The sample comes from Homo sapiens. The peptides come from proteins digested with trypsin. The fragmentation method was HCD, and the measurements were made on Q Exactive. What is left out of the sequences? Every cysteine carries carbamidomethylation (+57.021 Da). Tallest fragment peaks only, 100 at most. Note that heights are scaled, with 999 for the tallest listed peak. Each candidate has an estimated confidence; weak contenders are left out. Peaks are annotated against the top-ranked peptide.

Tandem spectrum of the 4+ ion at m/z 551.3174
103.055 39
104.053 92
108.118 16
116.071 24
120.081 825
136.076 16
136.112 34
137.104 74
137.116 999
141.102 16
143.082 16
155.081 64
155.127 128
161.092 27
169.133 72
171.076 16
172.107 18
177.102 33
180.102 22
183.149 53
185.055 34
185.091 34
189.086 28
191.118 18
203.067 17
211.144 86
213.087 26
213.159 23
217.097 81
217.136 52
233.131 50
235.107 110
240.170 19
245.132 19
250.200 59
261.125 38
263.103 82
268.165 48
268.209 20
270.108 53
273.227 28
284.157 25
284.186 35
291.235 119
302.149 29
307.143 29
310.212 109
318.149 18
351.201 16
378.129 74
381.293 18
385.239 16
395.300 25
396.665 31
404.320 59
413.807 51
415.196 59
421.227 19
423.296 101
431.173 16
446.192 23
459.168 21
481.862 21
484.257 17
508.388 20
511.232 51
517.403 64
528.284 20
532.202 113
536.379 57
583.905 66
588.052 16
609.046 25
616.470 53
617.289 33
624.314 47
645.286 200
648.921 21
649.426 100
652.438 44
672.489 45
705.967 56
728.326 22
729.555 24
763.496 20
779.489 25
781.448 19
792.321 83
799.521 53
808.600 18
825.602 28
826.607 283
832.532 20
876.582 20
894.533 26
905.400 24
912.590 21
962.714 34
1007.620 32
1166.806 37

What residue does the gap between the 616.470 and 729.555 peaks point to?
The separation is 113.085, consistent with leucine or isoleucine (L/I) at residue mass 113.084.

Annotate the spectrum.
155.13 = y1 +K[Label:13C(6)15N(2)] | 291.24 = y2 +K[Label:13C(6)15N(2)] | 404.32 = y3 +L | 517.40 = y4 +L | 616.47 = y5 +V | 729.56 = y6 +L | 826.61 = y7 +P | 413.81 = y7++ | 962.71 = y8 +K[Label:13C(6)15N(2)] | 481.86 = y8++ | 1166.81 = y10 +GF | 583.91 = y10++ | 649.43 = y11++ +M | 705.97 = y12++ +L | 779.49 = y13++ +M[Oxidation] | 609.05 = y16+++ +PGL | 263.10 = b2 +FD | 378.13 = b3 +D | 532.20 = b5 +PG | 645.29 = b6 +L | 792.32 = b7 +M[Oxidation] | 905.40 = b8 +L | 137.12 = y1-H2O | 273.23 = y2-H2O | 728.33 = b7-CH4SO | 235.11 = a2 | 617.29 = a6 | 155.08 = int PG | 183.15 = int PL-CO | 185.09 = int DP-CO | 211.14 = int PL | 213.09 = int DP | 213.16 = int LV | 217.14 = int LM-CO | 233.13 = int LM[Oxidation]-CO | 245.13 = int LM | 250.20 = int LK[Label:13C(6)15N(2)] | 261.13 = int LM[Oxidation] | 268.17 = int PGL | 270.11 = int DPG | 284.19 = int FK[Label:13C(6)15N(2)] | 310.21 = int PLV | 318.15 = int GLM[Oxidation] | 423.30 = int PLVL | 528.28 = int PGLM[Oxidation]L | 536.38 = int PLVLL | 672.49 = int PLVLLK[Label:13C(6)15N(2)] | 104.05 = immonium M | 120.08 = immonium F

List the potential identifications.
1. FDDPGLM[Oxidation]LMGFK[Label:13C(6)15N(2)]PLVLLK[Label:13C(6)15N(2)]K[Label:13C(6)15N(2)] 0.99